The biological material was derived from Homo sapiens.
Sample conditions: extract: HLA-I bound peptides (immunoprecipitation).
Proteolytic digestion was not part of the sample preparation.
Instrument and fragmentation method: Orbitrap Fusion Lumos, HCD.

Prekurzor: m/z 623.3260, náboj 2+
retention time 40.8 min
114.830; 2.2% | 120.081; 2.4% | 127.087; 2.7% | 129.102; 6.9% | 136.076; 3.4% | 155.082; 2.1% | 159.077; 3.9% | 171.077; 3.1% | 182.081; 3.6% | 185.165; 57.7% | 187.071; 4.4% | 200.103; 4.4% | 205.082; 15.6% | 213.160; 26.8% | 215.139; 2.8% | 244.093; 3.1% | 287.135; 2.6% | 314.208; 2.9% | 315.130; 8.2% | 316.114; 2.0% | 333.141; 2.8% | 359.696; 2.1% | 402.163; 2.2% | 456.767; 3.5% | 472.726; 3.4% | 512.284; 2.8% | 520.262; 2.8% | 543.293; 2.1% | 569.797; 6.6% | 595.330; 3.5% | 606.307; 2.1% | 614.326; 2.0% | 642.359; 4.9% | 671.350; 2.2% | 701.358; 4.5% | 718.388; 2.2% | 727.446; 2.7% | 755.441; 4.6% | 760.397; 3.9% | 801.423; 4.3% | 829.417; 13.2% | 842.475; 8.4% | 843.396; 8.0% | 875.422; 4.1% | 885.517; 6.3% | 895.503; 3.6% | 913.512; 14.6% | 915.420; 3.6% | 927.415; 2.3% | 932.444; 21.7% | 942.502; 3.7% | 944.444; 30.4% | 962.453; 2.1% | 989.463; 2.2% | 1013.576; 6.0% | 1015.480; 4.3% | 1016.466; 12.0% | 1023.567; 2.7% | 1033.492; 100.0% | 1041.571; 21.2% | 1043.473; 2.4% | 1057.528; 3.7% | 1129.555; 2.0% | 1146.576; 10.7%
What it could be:
#1 VLTGDRISAQDA, probability 99%
Modified residues: none
Molecular formula: C51H88N16O20
Explained intensity: 75%
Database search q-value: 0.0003
Source protein: Enoyl-CoA hydratase, mitochondrial (ECHS1, P30084)
Neutral mass: 1244.637 Da
Stretches of unproven order: D11-A12
What each peak is: 159.077 = internal-TG; 185.165 = a2; 187.071 = y2-H2O; 200.103 = internal-AQ; 205.082 = y2; 213.160 = b2; 215.139 = internal-LT; 244.093 = internal-QD; 287.135 = internal-SAQ; 314.208 = b3; 315.130 = y3-H2O; 316.114 = y3-NH3; 333.141 = y3; 402.163 = internal-SAQD; 512.284 = b10-H2O^2; 569.797 = b11-H2O^2; 614.326 = parent-H2O^2; 642.359 = b6; 727.446 = a7; 755.441 = b7; 760.397 = y7; 842.475 = b8; 875.422 = y8; 885.517 = a9; 895.503 = b9-H2O; 913.512 = b9; 915.420 = y9-NH3; 932.444 = y9; 1013.576 = a10; 1015.480 = y10-H2O; 1016.466 = y10-NH3; 1023.567 = b10-H2O; 1033.492 = y10; 1041.571 = b10; 1129.555 = y11-NH3; 1146.576 = y11